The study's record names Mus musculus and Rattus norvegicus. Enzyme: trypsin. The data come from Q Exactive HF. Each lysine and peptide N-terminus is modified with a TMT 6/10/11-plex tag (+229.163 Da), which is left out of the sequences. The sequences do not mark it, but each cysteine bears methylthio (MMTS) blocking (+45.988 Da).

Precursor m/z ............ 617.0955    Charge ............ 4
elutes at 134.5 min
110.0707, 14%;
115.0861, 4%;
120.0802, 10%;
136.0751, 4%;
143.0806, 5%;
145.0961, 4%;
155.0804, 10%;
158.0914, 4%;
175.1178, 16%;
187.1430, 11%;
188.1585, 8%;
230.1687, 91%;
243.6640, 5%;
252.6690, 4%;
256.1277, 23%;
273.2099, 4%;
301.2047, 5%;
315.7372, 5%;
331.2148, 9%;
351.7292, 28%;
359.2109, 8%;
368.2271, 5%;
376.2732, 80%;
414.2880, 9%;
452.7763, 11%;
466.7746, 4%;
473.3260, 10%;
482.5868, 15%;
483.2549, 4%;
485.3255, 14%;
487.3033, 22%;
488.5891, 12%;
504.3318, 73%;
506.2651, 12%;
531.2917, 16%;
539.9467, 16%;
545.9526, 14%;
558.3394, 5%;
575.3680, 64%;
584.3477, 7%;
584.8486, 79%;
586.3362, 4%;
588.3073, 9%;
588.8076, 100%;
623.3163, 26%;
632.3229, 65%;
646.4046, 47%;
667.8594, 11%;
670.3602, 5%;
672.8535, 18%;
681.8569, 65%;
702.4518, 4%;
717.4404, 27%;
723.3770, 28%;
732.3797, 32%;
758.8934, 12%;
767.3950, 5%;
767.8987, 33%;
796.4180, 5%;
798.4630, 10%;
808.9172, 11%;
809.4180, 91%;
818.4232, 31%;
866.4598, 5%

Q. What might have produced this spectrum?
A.
#1 KDTEEDSVTATLAAAQK [high, 99%]

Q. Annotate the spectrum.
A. 115.09 -> int(AA-CO); 143.08 -> int(AA); 230.17 -> cleaved tag; 252.67 -> y2++; 351.73 -> b2++; 376.27 -> y1; 466.77 -> b4++; 487.30 -> y2-NH3; 504.33 -> y2; 531.29 -> b5++; 558.34 -> y3-NH3; 575.37 -> y3; 588.81 -> b6++; 623.32 -> b7-H2O++; 632.32 -> b7++; 646.40 -> y4; 672.85 -> b8-H2O++; 681.86 -> b8++; 702.45 -> b2; 717.44 -> y5; 723.38 -> b9-H2O++; 732.38 -> b9++; 758.89 -> b10-H2O++; 767.90 -> b10++; 809.42 -> b11-H2O++; 818.42 -> b11++